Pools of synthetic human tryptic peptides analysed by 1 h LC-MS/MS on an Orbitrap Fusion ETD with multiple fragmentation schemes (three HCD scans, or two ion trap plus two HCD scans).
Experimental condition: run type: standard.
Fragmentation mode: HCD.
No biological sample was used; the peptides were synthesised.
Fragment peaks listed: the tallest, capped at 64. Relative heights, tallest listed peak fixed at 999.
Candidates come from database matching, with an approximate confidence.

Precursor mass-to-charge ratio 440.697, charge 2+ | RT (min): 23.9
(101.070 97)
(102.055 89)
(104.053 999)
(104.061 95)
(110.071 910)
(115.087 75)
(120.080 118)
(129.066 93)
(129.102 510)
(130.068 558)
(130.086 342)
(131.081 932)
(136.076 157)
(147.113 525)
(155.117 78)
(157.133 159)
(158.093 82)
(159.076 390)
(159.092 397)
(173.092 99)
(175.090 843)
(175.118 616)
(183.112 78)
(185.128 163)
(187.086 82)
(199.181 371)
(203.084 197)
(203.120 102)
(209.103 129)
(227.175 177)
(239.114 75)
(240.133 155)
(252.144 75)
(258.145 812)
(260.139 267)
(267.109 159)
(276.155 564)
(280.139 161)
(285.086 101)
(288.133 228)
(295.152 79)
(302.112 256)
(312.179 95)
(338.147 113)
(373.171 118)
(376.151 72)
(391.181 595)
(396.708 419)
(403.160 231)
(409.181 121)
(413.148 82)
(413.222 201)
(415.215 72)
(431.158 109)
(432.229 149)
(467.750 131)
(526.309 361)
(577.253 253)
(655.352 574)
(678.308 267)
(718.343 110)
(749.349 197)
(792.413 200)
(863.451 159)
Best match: MATWDEK
Confidence: 99%
Runners-up: none
Mods: none
Elemental formula: C38H57N9O13S
Calculated monoisotopic mass: 879.3797 Da
Explained intensity: 40%
Bond coverage: 5 of 6
Order not shown by the fragments: T3-W4
Assignments: 147.113 [y_1] | 276.155 [y_2] | 391.181 [y_3] | 678.308 [y_5] | 749.349 [y_6] | 203.084 [b_2] | 129.102 [y_1-H2O] | 130.086 [y_1-NH3] | 258.145 [y_2-H2O] | 373.171 [y_3-H2O] | 175.090 [a_2] | 403.160 [int(TWD)] | 413.148 [int(WDE-H2O)] | 431.158 [int(WDE)] | 102.055 [imm E] | 104.053 [imm M] | 159.092 [imm W]